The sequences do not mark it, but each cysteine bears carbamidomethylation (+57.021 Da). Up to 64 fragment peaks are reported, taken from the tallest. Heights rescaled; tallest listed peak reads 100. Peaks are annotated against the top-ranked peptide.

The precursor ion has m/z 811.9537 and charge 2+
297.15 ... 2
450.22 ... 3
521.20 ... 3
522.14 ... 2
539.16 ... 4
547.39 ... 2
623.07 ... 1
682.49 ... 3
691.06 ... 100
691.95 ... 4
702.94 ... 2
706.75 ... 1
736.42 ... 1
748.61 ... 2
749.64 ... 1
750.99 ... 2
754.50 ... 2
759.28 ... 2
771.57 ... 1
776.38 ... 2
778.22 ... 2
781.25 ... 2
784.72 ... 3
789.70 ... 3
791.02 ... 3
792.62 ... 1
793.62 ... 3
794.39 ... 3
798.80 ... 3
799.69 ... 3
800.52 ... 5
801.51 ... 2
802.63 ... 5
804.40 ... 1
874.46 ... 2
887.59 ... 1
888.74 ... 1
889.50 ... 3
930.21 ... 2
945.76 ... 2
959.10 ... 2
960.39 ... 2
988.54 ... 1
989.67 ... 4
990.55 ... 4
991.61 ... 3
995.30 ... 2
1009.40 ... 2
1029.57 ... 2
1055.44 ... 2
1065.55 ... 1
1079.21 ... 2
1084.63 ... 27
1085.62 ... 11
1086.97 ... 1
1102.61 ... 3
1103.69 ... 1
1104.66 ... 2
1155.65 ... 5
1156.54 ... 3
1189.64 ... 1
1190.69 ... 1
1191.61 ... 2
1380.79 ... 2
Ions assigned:
m/z 691.06: y13++
m/z 1084.63: y10+
m/z 1085.62: y10+ M+1
m/z 1155.65: y11+
m/z 539.16: b5+
m/z 521.20: b5-H2O+
m/z 1156.54: y11+ M+1
m/z 450.22: b4-H2O+
m/z 759.28: y7+
m/z 547.39: y5+
Candidate: ELPQAPIDLVSELAK
Posterior probability: 90%
Modified residues: none; Chemical formula: C73H123N17O24; Theoretical neutral mass: 1621.8927 Da; Precursor mass error: +0.1 ppm; Share of listed intensity explained: 58%; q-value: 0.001; Taxon: Ceratopteris richardii; Residues whose order the peaks leave open: E1-L2, P3-Q4, P6-D8, L9-V10, S11-K15

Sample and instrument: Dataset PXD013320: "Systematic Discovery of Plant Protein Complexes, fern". The analysed material came from Ceratopteris richardii. The proteins were cleaved with trypsin. Acquisition was done on Orbitrap Fusion. Expect fragment mass errors of up to 0.5 m/z.